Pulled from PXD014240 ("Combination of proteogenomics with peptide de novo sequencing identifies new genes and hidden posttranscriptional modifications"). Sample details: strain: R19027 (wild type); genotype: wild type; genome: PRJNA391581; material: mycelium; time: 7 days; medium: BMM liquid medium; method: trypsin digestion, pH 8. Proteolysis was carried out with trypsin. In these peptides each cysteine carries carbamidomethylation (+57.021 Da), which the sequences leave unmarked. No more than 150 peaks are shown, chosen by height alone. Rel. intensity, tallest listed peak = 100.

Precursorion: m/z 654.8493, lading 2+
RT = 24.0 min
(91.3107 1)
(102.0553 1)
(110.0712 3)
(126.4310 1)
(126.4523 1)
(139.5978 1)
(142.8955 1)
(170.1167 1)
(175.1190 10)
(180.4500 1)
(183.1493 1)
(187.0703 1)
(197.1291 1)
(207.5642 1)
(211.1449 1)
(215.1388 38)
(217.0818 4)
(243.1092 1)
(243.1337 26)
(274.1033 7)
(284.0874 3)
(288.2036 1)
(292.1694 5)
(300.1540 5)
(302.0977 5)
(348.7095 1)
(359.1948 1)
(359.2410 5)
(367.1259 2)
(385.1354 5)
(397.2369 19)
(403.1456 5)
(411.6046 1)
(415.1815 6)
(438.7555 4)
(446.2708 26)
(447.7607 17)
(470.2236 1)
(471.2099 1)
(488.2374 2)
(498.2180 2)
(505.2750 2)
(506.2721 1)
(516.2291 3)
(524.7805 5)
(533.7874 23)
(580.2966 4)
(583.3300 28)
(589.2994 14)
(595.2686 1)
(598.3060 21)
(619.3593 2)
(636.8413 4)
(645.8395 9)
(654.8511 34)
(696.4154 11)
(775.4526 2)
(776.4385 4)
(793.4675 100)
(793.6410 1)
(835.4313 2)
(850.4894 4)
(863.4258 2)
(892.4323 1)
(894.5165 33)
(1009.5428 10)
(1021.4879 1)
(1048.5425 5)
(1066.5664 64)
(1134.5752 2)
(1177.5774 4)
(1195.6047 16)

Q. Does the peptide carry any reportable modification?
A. No, none.

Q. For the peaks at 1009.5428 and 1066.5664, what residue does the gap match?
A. Observed 57.0236, residue mass 57.0215, matched to glycine (G).

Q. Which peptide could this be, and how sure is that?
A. IEGDTPLHSAIR (almost certain, 99%)

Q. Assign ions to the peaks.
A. 793.4675 [y7]; 1066.5664 [y10]; 215.1388 [a2]; 654.8511 [prec^2+]; 894.5165 [y8]; 583.3300 [y5]; 446.2708 [y4]; 243.1337 [b2]; 533.7874 [y10^2+]; 598.3060 [y11^2+]; 397.2369 [y7^2+]; 447.7607 [y8^2+]; 1195.6047 [y11]; 589.2994 [y11-H2O^2+]; 696.4154 [y6]; 175.1190 [y1]; 1009.5428 [y9]; 645.8395 [prec-H2O^2+]; 274.1033 [GDT internal]; 415.1815 [b4]; 359.2410 [y3]; 1048.5425 [y10-H2O]; 300.1540 [b3]; 403.1456 [EGDT internal]; 302.0977 [EGD internal]; 524.7805 [y10-H2O^2+]; 438.7555 [y8-H2O^2+]; 217.0818 [DT internal]; 776.4385 [y7-NH3]; 284.0874 [EGD-H2O internal]; 516.2291 [b5]; 110.0712 [Imm-H]; 498.2180 [b5-H2O]; 488.2374 [a5]; 619.3593 [PLHSAI internal]; 1134.5752 [b11]; 863.4258 [b8]; 505.2750 [y9^2+]; 775.4526 [y7-H2O]; 835.4313 [a8]; 102.0553 [Imm-E]; 183.1493 [PL-CO internal]; 1021.4879 [b10]; 595.2686 [b6-H2O]; 288.2036 [y2]; 348.7095 [y6^2+]; 187.0703 [EG internal]; 506.2721 [PLHSA internal]; 211.1449 [PL internal]

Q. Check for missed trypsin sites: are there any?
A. Zero.

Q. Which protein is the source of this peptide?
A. Ankyrin repeat protein (SMACR_01268, A0A8S8ZSJ3), residues 88 to 99.

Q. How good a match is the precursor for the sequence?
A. Against the calculated m/z of 654.8490, the error is +0.5 ppm.